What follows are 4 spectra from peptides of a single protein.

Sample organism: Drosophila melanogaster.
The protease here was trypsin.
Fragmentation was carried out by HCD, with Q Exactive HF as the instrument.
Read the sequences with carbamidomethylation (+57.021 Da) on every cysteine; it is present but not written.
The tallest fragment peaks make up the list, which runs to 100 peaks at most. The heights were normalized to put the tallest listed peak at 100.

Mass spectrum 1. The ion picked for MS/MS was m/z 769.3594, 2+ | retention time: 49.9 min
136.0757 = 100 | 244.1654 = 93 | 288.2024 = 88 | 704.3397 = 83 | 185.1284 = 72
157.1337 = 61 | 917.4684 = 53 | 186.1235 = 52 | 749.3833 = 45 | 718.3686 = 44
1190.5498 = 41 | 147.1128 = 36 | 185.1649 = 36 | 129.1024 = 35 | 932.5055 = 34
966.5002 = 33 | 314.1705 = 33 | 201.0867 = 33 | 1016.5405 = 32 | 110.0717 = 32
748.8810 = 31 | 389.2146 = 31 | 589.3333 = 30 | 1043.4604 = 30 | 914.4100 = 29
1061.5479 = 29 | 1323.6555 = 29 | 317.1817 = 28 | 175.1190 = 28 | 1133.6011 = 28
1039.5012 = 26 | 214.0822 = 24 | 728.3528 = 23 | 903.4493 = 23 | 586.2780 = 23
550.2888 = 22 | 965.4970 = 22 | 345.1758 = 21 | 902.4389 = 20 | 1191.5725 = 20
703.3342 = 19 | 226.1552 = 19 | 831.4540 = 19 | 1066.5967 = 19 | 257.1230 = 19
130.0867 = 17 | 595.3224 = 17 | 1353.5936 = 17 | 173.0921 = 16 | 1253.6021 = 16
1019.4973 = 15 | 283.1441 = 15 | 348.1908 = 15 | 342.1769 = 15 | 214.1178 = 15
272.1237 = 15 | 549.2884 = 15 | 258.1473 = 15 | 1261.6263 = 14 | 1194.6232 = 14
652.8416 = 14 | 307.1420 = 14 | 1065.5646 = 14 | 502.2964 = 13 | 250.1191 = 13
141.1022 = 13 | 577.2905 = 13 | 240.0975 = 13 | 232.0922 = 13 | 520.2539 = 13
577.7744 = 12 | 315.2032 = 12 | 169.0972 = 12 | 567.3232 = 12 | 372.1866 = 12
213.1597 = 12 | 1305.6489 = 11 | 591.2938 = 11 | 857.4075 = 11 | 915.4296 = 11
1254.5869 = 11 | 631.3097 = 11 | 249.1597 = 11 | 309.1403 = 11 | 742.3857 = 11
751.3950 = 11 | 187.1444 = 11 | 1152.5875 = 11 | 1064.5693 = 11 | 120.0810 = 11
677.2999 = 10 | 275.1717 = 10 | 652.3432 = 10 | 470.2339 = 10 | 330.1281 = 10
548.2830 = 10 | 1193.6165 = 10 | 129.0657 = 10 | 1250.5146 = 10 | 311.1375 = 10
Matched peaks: 175.1190: y1 | 288.2024: y2 | 591.2938: y5 | 728.3528: y6 | 914.4100: y8 | 1043.4604: y9 | 1353.5936: y11 | 677.2999: y11 2+ | 185.1284: b2 | 348.1908: b3 | 1250.5146: b11 | 157.1337: a2 | 110.0717: imm(H) | 120.0810: imm(F) | 136.0757: imm(Y)
Ranked matches: {"AIYFEGEHGMDIR": 0.99}

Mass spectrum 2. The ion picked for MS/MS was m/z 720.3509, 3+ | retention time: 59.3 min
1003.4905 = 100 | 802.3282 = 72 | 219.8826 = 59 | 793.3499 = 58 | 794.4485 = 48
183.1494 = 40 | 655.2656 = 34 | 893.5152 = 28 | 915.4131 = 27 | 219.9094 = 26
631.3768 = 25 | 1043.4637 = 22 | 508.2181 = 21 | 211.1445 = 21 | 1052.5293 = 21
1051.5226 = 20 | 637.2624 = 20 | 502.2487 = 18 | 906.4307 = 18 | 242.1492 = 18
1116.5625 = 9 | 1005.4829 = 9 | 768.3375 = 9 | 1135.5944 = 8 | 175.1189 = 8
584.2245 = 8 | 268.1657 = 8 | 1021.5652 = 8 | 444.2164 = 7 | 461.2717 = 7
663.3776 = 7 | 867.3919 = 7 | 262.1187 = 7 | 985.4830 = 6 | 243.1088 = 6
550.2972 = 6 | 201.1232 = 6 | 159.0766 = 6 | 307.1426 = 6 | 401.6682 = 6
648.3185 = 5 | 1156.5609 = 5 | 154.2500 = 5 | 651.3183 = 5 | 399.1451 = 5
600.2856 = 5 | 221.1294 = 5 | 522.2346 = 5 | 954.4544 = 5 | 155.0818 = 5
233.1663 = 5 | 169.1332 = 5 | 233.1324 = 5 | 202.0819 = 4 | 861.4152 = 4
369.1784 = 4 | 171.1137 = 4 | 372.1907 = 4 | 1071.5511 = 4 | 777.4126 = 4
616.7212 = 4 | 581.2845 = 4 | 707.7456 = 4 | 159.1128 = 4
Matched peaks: 307.1426: y2 | 508.2181: y4 | 637.2624: y5 | 793.3499: y7 | 906.4307: y8 | 1003.4905: y9 | 502.2487: y9 2+ | 1116.5625: y10 | 399.1451: b3 | 584.2245: b5 | 655.2656: b6 | 802.3282: b7 | 401.6682: b7 2+ | 915.4131: b8 | 1043.4637: b9 | 522.2346: b9 2+ | 1156.5609: b10 | 985.4830: y9-H2O | 861.4152: b16-NH3 2+ | 171.1137: internal IG | 183.1494: internal LP-CO | 202.0819: internal SN | 211.1445: internal LP | 242.1492: internal IQ | 268.1657: internal PIG
Ranked matches: {"M[Oxidation]NHNAAFIQLPIGVESNCK": 0.99}

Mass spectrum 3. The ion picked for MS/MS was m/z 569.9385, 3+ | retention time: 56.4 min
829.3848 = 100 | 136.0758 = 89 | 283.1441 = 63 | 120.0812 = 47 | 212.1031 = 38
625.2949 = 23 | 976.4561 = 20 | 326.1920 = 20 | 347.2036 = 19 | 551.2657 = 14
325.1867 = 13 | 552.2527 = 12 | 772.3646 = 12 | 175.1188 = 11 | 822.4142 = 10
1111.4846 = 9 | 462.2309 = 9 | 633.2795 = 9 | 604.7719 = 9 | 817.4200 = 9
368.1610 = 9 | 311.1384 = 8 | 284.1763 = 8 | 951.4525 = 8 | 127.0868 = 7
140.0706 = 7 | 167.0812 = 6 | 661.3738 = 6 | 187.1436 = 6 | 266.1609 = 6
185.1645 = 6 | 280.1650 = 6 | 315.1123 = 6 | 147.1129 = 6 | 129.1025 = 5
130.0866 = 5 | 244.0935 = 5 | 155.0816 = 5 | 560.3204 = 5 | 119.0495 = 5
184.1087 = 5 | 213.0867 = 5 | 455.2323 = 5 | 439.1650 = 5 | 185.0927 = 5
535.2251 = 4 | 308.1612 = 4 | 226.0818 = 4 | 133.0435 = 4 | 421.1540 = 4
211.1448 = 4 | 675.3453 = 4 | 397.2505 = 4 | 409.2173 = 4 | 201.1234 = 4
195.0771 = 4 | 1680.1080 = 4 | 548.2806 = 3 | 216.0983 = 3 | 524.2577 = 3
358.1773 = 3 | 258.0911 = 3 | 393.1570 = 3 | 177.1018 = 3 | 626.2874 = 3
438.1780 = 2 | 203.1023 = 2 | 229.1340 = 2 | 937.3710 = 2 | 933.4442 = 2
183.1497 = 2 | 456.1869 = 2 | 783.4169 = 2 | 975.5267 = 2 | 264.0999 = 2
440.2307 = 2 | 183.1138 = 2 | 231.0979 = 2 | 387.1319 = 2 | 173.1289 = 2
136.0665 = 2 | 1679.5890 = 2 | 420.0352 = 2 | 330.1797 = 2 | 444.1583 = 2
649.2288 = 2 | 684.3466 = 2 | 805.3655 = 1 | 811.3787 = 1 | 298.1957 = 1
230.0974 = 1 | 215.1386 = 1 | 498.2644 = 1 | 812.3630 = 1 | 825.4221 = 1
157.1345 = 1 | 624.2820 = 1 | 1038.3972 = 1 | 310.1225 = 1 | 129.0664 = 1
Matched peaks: 147.1129: y1 | 284.1763: y2 | 397.2505: y3 | 560.3204: y4 | 675.3453: y5 | 822.4142: y6 | 951.4525: y7 | 1111.4846: y8 | 604.7719: y9 2+ | 633.2795: y10 2+ | 231.0979: b2 | 129.1025: y1-H2O | 130.0866: y1-NH3 | 266.1609: y2-H2O | 933.4442: y7-H2O | 624.2820: y10-H2O 2+ | 213.0867: b2-H2O | 203.1023: a2 | 315.1123: internal GPC | 387.1319: internal PCE | 649.2288: internal PCEFD | 120.0812: imm(F) | 133.0435: imm(C(cam)) | 136.0758: imm(Y)
Ranked matches: {"ETLVGPCEFDYLHK": 0.99}

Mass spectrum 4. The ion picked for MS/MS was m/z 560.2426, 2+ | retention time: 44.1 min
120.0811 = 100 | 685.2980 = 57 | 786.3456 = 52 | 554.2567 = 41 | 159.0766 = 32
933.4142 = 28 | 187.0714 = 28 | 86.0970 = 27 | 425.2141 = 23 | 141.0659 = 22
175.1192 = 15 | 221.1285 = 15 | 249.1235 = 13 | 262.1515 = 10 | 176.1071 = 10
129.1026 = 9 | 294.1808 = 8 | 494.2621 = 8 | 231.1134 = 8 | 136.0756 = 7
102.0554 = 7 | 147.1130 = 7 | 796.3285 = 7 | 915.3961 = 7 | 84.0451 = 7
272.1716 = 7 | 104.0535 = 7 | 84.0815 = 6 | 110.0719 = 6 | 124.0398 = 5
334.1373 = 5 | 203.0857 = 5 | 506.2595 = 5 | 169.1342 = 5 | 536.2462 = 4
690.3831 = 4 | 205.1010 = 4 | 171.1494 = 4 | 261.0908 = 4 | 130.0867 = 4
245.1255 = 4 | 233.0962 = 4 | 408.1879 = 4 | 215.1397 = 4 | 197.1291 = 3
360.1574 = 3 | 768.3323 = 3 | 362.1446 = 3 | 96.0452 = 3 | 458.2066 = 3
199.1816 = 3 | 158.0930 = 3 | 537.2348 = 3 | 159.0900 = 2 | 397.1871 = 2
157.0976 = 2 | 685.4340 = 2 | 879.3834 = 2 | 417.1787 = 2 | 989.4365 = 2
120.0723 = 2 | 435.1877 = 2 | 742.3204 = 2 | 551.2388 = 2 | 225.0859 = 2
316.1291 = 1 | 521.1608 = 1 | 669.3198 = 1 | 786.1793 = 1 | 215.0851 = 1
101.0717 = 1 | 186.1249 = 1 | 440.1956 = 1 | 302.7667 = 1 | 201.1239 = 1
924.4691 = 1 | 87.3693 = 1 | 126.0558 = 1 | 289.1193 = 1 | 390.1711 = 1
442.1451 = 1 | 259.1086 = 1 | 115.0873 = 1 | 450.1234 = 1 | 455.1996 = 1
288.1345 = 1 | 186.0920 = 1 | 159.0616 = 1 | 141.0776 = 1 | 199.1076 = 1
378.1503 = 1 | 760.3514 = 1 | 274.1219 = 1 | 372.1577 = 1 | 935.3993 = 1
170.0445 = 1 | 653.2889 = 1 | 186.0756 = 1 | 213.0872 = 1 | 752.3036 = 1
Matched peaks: 175.1192: y1 | 262.1515: y2 | 425.2141: y3 | 554.2567: y4 | 685.2980: y5 | 786.3456: y6 | 933.4142: y7 | 187.0714: b2 | 334.1373: b3 | 435.1877: b4 | 158.0930: y1-NH3 | 245.1255: y2-NH3 | 408.1879: y3-NH3 | 536.2462: y4-H2O | 537.2348: y4-NH3 | 768.3323: y6-H2O | 915.3961: y7-H2O | 458.2066: y7-H2O 2+ | 316.1291: b3-H2O | 417.1787: b4-H2O | 159.0766: a2 | 551.2388: precursor-H2O 2+ | 205.1010: internal TM-CO | 215.0851: internal TM-H2O | 221.1285: internal FT-CO | 231.1134: internal FT-H2O | 233.0962: internal TM | 249.1235: internal FT | 261.0908: internal ME | 84.0451: imm(E-H2O) | 102.0554: imm(E) | 104.0535: imm(M) | 120.0811: imm(F) | 136.0756: imm(Y)
Ranked matches: {"GEFTMEYSR": 0.99}

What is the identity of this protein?
Elongation factor G, mitochondrial (mEFG1, Q9VM33).

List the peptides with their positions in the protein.
MNHNAAFIQLPIGVESNCK (190-208), AIYFEGEHGMDIR (218-230), ETLVGPCEFDYLHK (521-534), GEFTMEYSR (705-713).

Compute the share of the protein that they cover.
The sequence coverage is 55 of 745 residues, equal to 7%.